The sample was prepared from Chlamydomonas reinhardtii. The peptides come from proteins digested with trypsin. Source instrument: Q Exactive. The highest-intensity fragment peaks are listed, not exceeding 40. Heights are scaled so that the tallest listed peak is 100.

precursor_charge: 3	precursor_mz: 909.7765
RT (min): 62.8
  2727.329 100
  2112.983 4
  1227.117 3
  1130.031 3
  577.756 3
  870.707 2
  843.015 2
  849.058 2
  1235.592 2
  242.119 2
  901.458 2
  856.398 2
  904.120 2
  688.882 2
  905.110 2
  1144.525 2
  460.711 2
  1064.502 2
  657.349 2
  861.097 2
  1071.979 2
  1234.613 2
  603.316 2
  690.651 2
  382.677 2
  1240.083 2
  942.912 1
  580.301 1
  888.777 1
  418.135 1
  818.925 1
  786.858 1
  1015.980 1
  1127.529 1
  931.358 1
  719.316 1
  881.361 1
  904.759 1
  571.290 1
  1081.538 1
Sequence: MKELLSMEEM(+15.99)NTKDTSLDQLLNK
ID confidence: tentative
Other contenders: MKELLSM(+15.99)EEMNTKDTSLDQLLNK (doubtful)
Fragment matches (best match): [(818.925, "y_14 2+"), (1234.613, "y_21 2+"), (942.912, "b_16 2+"), (2112.983, "b_18 +LD"), (904.120, "p-NH3 3+"), (2727.329, "p")]